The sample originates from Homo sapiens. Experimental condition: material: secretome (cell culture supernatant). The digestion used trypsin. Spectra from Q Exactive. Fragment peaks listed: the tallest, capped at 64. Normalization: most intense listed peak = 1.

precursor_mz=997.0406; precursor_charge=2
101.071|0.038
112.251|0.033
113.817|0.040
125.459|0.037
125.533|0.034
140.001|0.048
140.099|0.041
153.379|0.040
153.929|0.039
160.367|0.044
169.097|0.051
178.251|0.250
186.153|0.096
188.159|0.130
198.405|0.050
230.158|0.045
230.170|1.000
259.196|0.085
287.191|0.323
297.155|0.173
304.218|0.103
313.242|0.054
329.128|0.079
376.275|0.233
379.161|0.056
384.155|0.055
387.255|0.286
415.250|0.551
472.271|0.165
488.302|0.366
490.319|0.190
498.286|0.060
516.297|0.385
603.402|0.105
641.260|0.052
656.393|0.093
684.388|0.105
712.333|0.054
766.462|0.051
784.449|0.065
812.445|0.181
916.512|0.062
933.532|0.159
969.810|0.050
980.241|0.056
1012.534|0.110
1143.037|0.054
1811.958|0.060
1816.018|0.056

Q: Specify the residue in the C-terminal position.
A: Lysine [K].

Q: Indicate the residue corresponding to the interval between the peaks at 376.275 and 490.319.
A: With a residue mass of 114.043, asparagine (N) matches the gap of 114.044.

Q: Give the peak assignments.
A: 376.28 = y1, 490.32 = y2, 603.40 = y3, 766.46 = y4, 287.19 = b1, 415.25 = b2, 516.30 = b3, 684.39 = b5, 812.45 = b6, 1012.53 = b8, 498.29 = b3-H2O, 259.20 = a1, 387.26 = a2, 488.30 = a3, 656.39 = a5, 784.45 = a6, 169.10 = PA internal, 297.16 = PAQ internal, 379.16 = TNY internal, 101.07 = immonium Q, 230.17 = tag ion

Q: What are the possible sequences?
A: [TMT6plex]-GQTPAQAETNYLNK[TMT6plex]
Confidence in the match: almost certain, 99%

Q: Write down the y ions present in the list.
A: y1, y2, y3 and y4.